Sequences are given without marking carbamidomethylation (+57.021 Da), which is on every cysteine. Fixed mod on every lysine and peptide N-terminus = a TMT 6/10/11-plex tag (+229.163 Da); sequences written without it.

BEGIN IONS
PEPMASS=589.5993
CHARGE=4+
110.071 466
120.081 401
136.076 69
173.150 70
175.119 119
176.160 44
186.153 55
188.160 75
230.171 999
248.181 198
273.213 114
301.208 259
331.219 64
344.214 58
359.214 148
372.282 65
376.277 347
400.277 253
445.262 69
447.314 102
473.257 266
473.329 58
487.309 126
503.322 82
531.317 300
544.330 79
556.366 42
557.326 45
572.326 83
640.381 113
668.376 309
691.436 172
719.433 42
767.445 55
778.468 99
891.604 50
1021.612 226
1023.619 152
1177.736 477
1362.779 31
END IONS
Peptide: LGMHVIIAGNNDSKAK
How sure: 99%
PTMs: only the fixed ones
Monoisotopic mass: 2354.3713 Da
Error: -1.3 ppm
Cleavages seen: 8 of 15
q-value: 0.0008
From protein: Polyprenol dehydrogenase (DHRSX, Q8N5I4)
Position in protein: 66-81
Assigned peaks: 376.277 y1, 447.314 y2, 891.604 y4, 1362.779 y9, 400.277 b2, 531.317 b3, 668.376 b4, 767.445 b5, 372.282 a2, 503.322 a3, 640.381 a4, 110.071 imm. H, 230.171 tag ion

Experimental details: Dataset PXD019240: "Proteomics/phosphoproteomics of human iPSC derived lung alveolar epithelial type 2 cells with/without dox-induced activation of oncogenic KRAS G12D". The analysed material came from Homo sapiens. Sample details: strain: iPSC line with NKX2-1 GFP and SFTPC tdTomato reporters; material: iPSC-derived alveolar epithelial type 2 cells; genotype: doxycycline-inducible KRAS G12D in AAVS1; extract: whole proteome; tmt mix: doxycycline vs vehicle. Digested with trypsin. These spectra were measured on Q Exactive HF-X. Peaks come from MaxQuant's processed lists, in which most multiply charged fragments are given as 1+.